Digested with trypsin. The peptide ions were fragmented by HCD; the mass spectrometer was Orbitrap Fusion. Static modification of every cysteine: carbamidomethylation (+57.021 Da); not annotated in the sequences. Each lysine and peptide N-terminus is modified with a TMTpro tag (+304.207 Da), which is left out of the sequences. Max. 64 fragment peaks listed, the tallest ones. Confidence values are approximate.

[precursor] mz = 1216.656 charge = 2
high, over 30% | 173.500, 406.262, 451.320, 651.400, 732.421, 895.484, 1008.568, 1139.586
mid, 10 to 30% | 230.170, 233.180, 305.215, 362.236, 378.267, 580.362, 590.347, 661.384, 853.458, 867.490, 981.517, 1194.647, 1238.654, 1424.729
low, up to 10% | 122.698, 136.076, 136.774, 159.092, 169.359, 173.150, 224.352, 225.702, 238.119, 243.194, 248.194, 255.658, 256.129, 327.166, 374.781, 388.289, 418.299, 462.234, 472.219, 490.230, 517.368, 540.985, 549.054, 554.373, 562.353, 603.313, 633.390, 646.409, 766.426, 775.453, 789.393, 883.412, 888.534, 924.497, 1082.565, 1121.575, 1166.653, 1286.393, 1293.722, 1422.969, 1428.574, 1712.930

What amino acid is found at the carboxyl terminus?
K (lysine).

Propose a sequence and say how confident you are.
TPSAAYLWVGTGASDAEK (confidence 99%)

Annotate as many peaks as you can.
136.08,imm(Y)
159.09,imm(W)
238.12,internal PSA-H2O
256.13,internal PSA
305.22,tag ion
327.17,internal PSAA
378.27,a1
406.26,b1
451.32,y1
490.23,internal PSAAY
562.35,a3
580.36,y2
590.35,b3
603.31,internal PSAAYL
633.39,y3-H2O
651.40,y3
661.38,b4
732.42,b5
766.43,y4
853.46,y5
867.49,a6
895.48,b6
924.50,y6
981.52,y7
1008.57,b7
1082.57,y8
1121.58,y9-H2O
1139.59,y9
1166.65,a8
1194.65,b8
1238.65,y10
1293.72,b9
1424.73,y11

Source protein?
Gelsolin (Gsn, Q68FP1), residues 596 to 613.

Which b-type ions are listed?
b1, b3, b4, b5, b6, b7, b8 and b9.

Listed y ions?
y1, y2, y3, y4, y5, y6, y7, y8, y9, y10 and y11.

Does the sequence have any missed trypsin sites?
None were missed.